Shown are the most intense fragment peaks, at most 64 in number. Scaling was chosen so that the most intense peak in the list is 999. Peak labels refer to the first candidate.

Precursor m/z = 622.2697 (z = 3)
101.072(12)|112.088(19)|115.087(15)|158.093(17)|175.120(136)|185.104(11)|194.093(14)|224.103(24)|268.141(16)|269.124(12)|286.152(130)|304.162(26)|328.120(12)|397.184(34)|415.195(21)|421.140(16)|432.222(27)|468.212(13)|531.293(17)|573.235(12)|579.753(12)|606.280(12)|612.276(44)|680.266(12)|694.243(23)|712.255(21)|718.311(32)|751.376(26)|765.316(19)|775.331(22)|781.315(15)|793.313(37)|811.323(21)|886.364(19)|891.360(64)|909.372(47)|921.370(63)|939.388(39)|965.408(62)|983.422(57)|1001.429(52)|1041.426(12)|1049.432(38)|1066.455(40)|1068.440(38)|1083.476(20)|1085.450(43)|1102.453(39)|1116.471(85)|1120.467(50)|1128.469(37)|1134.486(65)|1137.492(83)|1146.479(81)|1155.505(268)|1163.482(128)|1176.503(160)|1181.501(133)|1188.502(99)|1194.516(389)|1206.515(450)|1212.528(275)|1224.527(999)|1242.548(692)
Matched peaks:
- y1, 175.120
- y2, 304.162
- y8, 965.408
- b12, 1102.453
- y1-NH3, 158.093
- y2-H2O, 286.152
- b12-NH3, 1085.450
- b13-H2O, 1155.505
- immonium Q, 101.072
- immonium R-NH3, 112.088
Rank 1: (pyro)-QAITAAGSGC(cam)MAALDC(cam)ER
Reliability: 55%
Competing matches: none
Observed mass: 1863.787 Da

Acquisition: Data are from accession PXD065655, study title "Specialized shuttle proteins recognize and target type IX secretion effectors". The sample analysed here came from Flavobacterium johnsoniae. Sample conditions: strain: CJ1827 (streptomycin-resistant derivative of ATCC 17061); material: cell lysate; medium: Casitone Yeast Extract (CYE); extract: anti-GFP co-immunoprecipitation after DSSO cross-linking. Proteins were digested with trypsin. For these measurements the instrument was Q Exactive Plus. Fragments with a clear isotope pattern were recalculated as singly charged ions.